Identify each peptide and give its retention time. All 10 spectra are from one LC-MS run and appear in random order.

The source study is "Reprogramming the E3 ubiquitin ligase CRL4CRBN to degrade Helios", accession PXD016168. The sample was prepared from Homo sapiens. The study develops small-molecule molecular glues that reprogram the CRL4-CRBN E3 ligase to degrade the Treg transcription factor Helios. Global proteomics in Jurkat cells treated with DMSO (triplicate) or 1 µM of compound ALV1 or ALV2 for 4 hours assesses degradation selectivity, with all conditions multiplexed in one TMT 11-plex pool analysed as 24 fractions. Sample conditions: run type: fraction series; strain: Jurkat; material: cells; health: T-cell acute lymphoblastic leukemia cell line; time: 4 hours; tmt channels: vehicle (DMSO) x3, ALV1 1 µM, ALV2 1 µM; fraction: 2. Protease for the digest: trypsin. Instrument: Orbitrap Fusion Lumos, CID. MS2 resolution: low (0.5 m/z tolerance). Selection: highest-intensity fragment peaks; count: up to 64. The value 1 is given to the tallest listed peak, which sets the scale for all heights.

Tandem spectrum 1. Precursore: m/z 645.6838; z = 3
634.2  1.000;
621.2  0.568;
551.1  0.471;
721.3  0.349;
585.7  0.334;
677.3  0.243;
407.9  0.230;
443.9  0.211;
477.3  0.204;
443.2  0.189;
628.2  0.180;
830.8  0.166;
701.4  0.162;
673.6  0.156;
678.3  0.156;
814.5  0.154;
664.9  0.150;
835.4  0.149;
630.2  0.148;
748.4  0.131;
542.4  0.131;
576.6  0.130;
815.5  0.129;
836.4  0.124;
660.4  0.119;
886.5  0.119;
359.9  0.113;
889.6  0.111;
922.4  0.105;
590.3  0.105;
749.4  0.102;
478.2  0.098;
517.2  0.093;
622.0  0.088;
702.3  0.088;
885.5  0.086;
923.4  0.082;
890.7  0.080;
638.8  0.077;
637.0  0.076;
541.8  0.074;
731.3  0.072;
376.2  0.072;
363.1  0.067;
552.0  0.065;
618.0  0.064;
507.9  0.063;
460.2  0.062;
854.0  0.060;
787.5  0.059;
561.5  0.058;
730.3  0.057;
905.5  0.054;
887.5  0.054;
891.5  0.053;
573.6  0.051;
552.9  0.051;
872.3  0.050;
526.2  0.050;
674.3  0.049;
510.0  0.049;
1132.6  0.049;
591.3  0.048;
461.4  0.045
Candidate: (tmt)-GLTEALAQSSASLNSTR (99%)
Marked peaks: 363.1: y3 | 477.3: y4 | 590.3: y5 | 677.3: y6 | 748.4: y7 | 835.4: y8 | 922.4: y9 | 561.5: y11^2+ | 618.0: y12^2+ | 701.4: b5 | 814.5: b6 | 885.5: b7 | 551.1: b9^2+ | 673.6: b12^2+ | 460.2: y4-17 | 660.4: y6-17 | 731.3: y7-17 | 541.8: b9-18^2+ | 585.7: b10-18^2+ | 621.2: b11-18^2+ | 721.3: b13-18^2+ | 591.3: y5 13C | 702.3: b5 13C
RT (min): 95.7

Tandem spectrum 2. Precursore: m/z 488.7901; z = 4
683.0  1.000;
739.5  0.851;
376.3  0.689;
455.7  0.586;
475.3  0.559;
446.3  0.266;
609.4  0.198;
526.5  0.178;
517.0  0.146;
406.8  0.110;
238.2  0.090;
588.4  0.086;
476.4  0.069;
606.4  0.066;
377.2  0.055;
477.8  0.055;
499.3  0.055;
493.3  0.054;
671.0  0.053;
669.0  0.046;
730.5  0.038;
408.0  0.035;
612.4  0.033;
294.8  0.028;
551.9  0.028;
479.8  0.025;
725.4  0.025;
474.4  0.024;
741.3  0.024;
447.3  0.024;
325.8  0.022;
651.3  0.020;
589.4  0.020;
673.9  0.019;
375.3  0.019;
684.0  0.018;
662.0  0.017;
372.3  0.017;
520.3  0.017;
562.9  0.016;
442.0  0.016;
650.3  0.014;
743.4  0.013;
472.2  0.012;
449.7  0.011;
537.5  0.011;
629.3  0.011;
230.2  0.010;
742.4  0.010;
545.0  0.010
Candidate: (tmt)-VLGIESHHDFLVK(tmt) (99%)
Marked peaks: 376.3: y1 | 475.3: y2 | 238.2: y2^2+ | 588.4: y3 | 294.8: y3^2+ | 606.4: y8^2+ | 671.0: y9^2+ | 499.3: b3 | 612.4: b4 | 551.9: b8^2+ | 609.4: b9^2+ | 406.8: b9^3+ | 683.0: b10^2+ | 455.7: b10^3+ | 739.5: b11^2+ | 526.5: b12^3+ | 730.5: b11-18^2+ | 377.2: y1 13C | 476.4: y2 13C | 589.4: y3 13C
RT (min): 100.2

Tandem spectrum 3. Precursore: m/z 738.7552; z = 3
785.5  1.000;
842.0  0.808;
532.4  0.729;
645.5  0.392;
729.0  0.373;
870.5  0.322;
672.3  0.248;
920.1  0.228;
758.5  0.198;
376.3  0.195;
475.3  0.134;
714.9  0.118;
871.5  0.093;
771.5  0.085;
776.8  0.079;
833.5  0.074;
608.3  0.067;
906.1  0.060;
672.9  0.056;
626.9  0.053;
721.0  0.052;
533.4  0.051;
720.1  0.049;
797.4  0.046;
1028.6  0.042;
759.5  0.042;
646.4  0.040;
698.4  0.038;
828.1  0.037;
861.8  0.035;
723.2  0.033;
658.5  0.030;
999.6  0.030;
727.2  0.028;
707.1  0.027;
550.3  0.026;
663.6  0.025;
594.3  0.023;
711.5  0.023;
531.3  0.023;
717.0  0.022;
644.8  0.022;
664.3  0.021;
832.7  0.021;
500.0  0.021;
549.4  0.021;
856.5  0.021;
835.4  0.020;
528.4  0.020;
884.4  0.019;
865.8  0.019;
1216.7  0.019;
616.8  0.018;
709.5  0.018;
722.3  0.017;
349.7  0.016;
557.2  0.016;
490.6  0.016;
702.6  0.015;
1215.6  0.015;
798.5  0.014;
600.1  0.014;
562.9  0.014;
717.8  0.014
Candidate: (tmt)-VMTHVSNGC(cam)QLLLGVK(tmt) (99%)
Marked peaks: 376.3: y1 | 475.3: y2 | 532.4: y3 | 645.5: y4 | 758.5: y5 | 999.6: y7 | 1216.7: y9 | 698.4: b4 | 797.4: b5 | 1215.6: b9 | 608.3: b9^2+ | 672.3: b10^2+ | 729.0: b11^2+ | 785.5: b12^2+ | 842.0: b13^2+ | 870.5: b14^2+ | 920.1: b15^2+ | 856.5: a6 | 646.4: y4 13C | 759.5: y5 13C | 798.5: b5 13C
RT (min): 126.7

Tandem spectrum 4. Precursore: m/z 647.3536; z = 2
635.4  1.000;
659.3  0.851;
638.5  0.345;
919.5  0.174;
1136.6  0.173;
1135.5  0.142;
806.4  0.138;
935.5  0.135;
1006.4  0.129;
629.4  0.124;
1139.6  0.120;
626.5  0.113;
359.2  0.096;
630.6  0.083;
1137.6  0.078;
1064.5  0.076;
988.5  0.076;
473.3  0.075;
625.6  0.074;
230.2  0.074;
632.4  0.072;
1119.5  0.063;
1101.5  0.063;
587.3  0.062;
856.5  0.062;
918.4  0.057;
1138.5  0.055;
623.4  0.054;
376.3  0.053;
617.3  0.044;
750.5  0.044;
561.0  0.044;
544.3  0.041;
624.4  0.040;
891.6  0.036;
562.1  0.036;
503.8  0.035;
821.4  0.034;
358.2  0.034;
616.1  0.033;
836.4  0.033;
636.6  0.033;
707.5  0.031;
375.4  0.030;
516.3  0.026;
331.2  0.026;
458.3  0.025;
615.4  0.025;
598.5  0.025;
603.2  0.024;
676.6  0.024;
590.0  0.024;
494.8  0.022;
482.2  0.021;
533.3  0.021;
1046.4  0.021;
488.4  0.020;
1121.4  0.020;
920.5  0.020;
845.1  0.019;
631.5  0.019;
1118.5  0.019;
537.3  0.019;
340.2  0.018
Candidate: (tmt)-ENADFLSLR (99%)
Marked peaks: 488.4: y4 | 635.4: y5 | 750.5: y6 | 821.4: y7 | 935.5: y8 | 359.2: b1 | 473.3: b2 | 544.3: b3 | 659.3: b4 | 806.4: b5 | 919.5: b6 | 1006.4: b7 | 1119.5: b8 | 358.2: y3-17 | 918.4: y8-17 | 988.5: b7-18 | 1101.5: b8-18 | 331.2: a1 | 516.3: a3 | 638.5: prec-18^2+ | 636.6: y5 13C | 920.5: b6 13C
RT (min): 87.8

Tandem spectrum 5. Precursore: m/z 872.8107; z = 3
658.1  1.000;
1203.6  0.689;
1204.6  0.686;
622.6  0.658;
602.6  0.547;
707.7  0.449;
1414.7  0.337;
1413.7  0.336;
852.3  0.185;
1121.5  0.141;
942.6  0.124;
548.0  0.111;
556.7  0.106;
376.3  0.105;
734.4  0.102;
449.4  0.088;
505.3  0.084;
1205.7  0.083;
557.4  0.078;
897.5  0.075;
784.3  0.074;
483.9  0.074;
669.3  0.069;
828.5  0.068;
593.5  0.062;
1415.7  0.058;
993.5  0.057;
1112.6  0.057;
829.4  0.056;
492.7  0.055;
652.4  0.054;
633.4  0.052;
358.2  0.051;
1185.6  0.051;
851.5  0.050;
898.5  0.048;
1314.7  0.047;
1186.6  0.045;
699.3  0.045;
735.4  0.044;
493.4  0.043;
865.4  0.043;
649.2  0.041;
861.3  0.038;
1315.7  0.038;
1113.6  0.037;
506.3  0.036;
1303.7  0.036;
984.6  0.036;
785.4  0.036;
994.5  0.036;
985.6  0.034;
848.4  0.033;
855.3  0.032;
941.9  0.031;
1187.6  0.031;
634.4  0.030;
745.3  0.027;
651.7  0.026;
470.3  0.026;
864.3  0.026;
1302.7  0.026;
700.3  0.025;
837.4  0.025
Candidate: (tmt)-QPTIDLSQMAVPIQMTQEK(tmt) (99%)
Marked peaks: 376.3: y1 | 505.3: y2 | 633.4: y3 | 734.4: y4 | 865.4: y5 | 993.5: y6 | 1203.6: y8 | 602.6: y8^2+ | 1302.7: y9 | 358.2: b1 | 669.3: b4 | 897.5: b6 | 449.4: b6^2+ | 984.6: b7 | 1112.6: b8 | 556.7: b8^2+ | 622.6: b9^2+ | 1314.7: b10 | 658.1: b10^2+ | 1413.7: b11 | 707.7: b11^2+ | 548.0: b8-18^2+ | 506.3: y2 13C | 735.4: y4 13C | 898.5: b6 13C | 994.5: y6 13C | 1113.6: b8 13C | 1315.7: b10 13C | 1414.7: b11 13C
RT (min): 183.3

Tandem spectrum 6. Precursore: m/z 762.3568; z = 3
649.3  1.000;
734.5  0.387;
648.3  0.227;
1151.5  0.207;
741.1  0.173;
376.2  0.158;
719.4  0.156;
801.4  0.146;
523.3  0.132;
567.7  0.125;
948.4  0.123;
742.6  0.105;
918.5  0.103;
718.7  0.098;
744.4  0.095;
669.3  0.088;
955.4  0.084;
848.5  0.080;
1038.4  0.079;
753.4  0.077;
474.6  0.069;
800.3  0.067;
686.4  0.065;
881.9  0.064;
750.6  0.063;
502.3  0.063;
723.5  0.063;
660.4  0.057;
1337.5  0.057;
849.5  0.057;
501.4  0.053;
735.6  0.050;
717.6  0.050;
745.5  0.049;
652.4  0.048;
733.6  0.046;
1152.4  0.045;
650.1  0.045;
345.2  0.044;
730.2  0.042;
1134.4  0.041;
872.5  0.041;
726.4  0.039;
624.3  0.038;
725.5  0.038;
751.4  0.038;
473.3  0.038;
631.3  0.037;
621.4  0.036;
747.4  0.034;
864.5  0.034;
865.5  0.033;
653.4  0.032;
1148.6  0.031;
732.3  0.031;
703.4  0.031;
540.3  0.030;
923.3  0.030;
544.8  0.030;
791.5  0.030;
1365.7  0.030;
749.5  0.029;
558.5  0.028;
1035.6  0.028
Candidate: (tmt)-EFGSADSDLWM(ox)DYM(ox)K(tmt) (99%)
Marked peaks: 376.2: y1 | 523.3: y2 | 686.4: y3 | 801.4: y4 | 948.4: y5 | 1134.4: y6 | 624.3: y7^2+ | 725.5: y9^2+ | 923.3: b7 | 1038.4: b8 | 1151.5: b9 | 1337.5: b10 | 742.6: b11^2+ | 800.3: b12^2+ | 703.4: b5-18 | 567.7: y6^2+ or b9-18^2+ | 669.3: b10^2+ or y3-17 | 1152.4: b9 13C
RT (min): 137.0

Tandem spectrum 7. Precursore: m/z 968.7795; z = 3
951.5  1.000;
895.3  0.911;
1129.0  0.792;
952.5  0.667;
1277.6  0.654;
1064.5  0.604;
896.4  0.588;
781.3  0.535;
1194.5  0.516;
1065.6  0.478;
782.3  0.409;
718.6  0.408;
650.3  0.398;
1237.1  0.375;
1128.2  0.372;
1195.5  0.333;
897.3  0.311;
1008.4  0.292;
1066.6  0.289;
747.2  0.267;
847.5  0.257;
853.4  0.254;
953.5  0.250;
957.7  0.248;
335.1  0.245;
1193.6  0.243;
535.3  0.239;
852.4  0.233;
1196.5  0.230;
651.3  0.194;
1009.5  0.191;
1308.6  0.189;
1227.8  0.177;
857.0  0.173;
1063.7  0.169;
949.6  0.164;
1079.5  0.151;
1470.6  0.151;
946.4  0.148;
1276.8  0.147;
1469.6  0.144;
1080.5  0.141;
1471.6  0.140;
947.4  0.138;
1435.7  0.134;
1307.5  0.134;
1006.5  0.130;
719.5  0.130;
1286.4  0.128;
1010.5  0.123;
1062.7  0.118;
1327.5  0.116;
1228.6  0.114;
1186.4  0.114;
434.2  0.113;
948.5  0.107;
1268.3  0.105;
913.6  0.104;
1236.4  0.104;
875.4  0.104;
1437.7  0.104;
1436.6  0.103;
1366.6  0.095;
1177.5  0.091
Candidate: (tmt)-DC(cam)YLAVIENQGSMDALNMDTVC(cam)R (99%)
Marked peaks: 335.1: y2 | 434.2: y3 | 535.3: y4 | 650.3: y5 | 895.3: y7 | 1008.4: y8 | 1079.5: y9 | 1194.5: y10 | 1469.6: y13 | 852.4: b5 | 951.5: b6 | 1064.5: b7 | 1193.6: b8 | 1435.7: b10 | 718.6: b10^2+ | 747.2: b11^2+ | 913.6: b14^2+ | 1128.2: b18^2+ | 1236.4: b20^2+ | 1177.5: y10-17 | 781.3: y6 or b4 | 1062.7: y19^2+ or b17^2+ | 1307.5: b9 or y11-18 | 651.3: y5 13C | 896.4: y7 13C | 952.5: b6 13C | 1009.5: y8 13C | 1065.6: b7 13C | 1195.5: y10 13C | 1436.6: b10 13C | 1470.6: y13 13C
RT (min): 182.3

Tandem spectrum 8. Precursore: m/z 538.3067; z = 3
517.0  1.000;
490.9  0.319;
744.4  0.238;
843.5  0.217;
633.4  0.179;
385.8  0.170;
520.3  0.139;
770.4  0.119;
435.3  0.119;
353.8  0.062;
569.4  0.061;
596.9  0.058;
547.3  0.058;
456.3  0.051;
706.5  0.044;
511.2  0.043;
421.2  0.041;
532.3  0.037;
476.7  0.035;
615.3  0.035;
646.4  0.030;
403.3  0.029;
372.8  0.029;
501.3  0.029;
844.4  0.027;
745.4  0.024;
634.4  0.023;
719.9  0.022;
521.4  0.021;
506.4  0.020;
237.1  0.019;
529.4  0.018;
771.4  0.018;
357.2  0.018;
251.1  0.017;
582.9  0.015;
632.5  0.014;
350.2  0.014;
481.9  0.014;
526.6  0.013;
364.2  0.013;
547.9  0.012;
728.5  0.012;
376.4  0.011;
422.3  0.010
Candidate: (tmt)-SALNEVHLVVM(ox)R (99%)
Marked peaks: 421.2: y3 | 520.3: y4 | 633.4: y5 | 770.4: y6 | 385.8: y6^2+ | 435.3: y7^2+ | 501.3: b3 | 744.4: b5 | 843.5: b6 | 490.9: b7^2+ | 547.3: b8^2+ | 596.9: b9^2+ | 646.4: b10^2+ | 719.9: b11^2+ | 422.3: y3 13C | 521.4: y4 13C | 634.4: y5 13C | 745.4: b5 13C | 771.4: y6 13C | 844.4: b6 13C
RT (min): 70.6

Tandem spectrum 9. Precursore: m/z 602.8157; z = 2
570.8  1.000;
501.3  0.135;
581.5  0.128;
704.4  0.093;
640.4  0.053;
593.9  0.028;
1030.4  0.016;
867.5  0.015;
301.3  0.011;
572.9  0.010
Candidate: (tmt)-VM(ox)LDYYR (99%)
Marked peaks: 501.3: y3 | 704.4: b4 | 867.5: b5 | 1030.4: b6 | 301.3: a1 | 593.9: prec-18^2+
RT (min): 60.5

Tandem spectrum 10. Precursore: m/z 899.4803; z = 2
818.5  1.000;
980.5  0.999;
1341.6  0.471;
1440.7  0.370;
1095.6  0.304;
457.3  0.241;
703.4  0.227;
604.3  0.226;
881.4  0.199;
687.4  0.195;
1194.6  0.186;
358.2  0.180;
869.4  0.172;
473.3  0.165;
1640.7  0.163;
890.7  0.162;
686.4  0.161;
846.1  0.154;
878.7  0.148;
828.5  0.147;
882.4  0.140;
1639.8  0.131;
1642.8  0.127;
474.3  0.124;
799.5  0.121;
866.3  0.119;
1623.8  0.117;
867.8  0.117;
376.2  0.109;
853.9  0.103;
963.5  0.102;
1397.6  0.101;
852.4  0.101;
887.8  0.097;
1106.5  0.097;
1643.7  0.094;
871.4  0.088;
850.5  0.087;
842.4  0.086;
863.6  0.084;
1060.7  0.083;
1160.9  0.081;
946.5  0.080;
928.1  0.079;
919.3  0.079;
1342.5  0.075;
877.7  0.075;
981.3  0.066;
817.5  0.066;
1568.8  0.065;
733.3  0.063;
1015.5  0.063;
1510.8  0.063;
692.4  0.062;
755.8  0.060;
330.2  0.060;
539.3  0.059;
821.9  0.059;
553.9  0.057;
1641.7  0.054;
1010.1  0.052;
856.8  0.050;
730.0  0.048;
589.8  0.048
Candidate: (tmt)-QVFVDQC(cam)YQLLR (99%)
Marked peaks: 692.4: y5 | 852.4: y6 | 980.5: y7 | 1095.6: y8 | 1194.6: y9 | 1341.6: y10 | 1440.7: y11 | 358.2: b1 | 457.3: b2 | 604.3: b3 | 703.4: b4 | 818.5: b5 | 946.5: b6 | 1106.5: b7 | 1397.6: b9 | 1510.8: b10 | 1623.8: b11 | 963.5: y7-17 | 539.3: y8-18^2+ | 686.4: b4-17 | 330.2: a1 | 890.7: prec-18^2+ | 981.3: y7 13C | 1342.5: y10 13C
RT (min): 130.4